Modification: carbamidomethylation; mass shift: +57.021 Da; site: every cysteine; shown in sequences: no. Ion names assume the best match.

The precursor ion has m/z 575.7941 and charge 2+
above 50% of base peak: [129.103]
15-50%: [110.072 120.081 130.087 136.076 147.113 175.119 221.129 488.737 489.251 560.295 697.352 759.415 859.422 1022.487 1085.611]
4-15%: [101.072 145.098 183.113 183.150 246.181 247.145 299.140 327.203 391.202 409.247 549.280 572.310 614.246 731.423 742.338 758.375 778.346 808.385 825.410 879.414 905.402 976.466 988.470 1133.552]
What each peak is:
ion	m/z
y(1)-H2O	129.103
immonium Y	136.076
y(7)	859.422
y(1)	147.113
y(8)	1022.487
y(1)-NH3	130.087
y(6)	758.375
b(7)	905.402
y(2)	246.181
b(6)	742.338
y(4)	572.310
y(3)	409.247
What it could be:
  KYTGEYYVK (prob. 0.99)
Theoretical neutral mass: 1149.5706 Da; Precursor error: +2.6 ppm; Matched intensity: 46%; Bond coverage: 7 of 8; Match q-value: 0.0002; From protein: non-specific serine/threonine protein kinase (Tb10.70.2260, Q38BA7); Organism: Trypanosoma brucei; Observed mass: 1149.574 Da

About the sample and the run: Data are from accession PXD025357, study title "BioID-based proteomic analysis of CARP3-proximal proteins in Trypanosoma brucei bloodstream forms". Biological source: Trypanosoma brucei. Sample details: material: cells; time: bloodstream form. Protease: trypsin. The experiment used Q Exactive as its mass spectrometer. Note that fragments of known charge are reported as if singly charged.